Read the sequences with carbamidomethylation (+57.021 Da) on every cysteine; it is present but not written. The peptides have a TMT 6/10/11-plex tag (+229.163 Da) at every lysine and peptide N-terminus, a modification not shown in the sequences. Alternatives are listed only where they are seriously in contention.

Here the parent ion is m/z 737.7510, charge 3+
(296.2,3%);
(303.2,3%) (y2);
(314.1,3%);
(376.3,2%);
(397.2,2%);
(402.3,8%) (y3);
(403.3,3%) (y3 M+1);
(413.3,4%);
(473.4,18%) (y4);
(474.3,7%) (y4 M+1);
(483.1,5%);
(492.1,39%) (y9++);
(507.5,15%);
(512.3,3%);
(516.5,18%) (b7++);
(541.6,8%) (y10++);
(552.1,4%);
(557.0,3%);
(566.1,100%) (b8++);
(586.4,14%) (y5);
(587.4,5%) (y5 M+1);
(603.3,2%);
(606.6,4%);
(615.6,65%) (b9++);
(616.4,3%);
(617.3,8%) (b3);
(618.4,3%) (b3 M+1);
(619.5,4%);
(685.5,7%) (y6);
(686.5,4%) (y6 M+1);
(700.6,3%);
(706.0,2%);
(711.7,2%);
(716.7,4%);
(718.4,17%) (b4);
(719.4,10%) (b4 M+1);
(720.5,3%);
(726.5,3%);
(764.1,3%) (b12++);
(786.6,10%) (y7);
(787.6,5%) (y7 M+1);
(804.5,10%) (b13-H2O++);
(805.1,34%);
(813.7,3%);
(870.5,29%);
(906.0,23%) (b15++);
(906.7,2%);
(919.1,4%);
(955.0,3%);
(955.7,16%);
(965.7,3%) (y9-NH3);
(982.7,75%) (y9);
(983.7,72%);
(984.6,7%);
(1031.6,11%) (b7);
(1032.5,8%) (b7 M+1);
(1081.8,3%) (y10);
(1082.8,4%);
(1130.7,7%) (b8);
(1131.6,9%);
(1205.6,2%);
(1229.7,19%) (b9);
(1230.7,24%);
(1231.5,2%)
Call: QCVTPSEVVPVTVLAVQR (99%)
Theoretical neutral mass: 2210.2296 Da
Matched intensity: 64%
Protein: RPA-related protein RADX (RADX, Q6NSI4)
Position in protein: 59-76
Protein's organism: Homo sapiens
Neutral mass: 2210.231 Da

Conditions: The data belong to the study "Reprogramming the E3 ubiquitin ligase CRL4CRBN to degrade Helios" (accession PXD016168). The sample was prepared from Homo sapiens. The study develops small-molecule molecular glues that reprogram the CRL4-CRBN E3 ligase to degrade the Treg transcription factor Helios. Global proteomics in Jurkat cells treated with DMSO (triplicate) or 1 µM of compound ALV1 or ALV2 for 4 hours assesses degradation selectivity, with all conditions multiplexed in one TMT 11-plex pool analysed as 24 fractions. The sample: run type: fraction series; strain: Jurkat; material: cells; health: T-cell acute lymphoblastic leukemia cell line; time: 4 hours; tmt channels: vehicle (DMSO) x3, ALV1 1 µM, ALV2 1 µM; fraction: 11. Digestion enzyme: trypsin. The measurements used Orbitrap Fusion Lumos as the mass spectrometer and CID for fragmentation. MS2 resolution: low (0.5 m/z tolerance).